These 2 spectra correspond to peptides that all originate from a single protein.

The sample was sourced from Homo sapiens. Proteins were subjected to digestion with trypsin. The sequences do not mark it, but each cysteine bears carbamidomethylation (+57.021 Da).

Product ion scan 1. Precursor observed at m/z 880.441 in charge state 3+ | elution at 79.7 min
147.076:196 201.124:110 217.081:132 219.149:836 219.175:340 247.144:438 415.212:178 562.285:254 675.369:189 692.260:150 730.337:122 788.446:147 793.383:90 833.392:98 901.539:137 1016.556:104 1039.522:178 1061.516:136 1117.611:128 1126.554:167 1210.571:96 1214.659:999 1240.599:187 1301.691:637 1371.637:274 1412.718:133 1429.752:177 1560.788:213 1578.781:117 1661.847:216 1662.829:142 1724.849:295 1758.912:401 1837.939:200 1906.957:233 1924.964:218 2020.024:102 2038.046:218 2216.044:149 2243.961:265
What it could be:
1) FVLDTSESVTMQSPTDILLFHMK	secure
Marked peaks: VT internal at 201.124, DT internal at 217.081, a2 at 219.149, b2 at 247.144, y3 at 415.212, y4 at 562.285, y5 at 675.369, y6 at 788.446, y7 at 901.539, y8 at 1016.556, b10-H2O at 1061.516, y9 at 1117.611, b11 at 1210.571, y10 at 1214.659, y11 at 1301.691, y12-NH3 at 1412.718, y12 at 1429.752, y13 at 1560.788, y14 at 1661.847

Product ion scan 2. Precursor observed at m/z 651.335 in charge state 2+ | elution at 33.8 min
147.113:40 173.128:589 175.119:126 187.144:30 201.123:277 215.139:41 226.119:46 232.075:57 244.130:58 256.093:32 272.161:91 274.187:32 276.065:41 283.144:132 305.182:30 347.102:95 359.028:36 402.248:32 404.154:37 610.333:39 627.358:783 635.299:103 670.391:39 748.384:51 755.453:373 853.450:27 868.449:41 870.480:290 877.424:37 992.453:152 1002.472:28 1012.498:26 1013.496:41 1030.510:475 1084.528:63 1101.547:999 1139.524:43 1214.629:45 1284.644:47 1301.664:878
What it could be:
1) SIACDKPQQVR	secure
Marked peaks: a2 at 173.128, y1 at 175.119, b2 at 201.123, PQ internal at 226.119, AC internal at 232.075, DK internal at 244.130, b3 at 272.161, y2 at 274.187, CD internal at 276.065, ACD internal at 347.102, y3 at 402.248, y5-NH3 at 610.333, y5 at 627.358, y6 at 755.453, y7-NH3 at 853.450, y7 at 870.480, y8-H2O at 1012.498, y8 at 1030.510, y9-NH3 at 1084.528, y9 at 1101.547, y10 at 1214.629, precursor at 1301.664

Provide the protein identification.
Collagen alpha-2(VI) chain (COL6A2, P12110).

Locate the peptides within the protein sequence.
FVLDTSESVTMQSPTDILLFHMK (49-71), SIACDKPQQVR (774-784).

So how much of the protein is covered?
The protein has 1019 residues and they cover 34 of them (3%).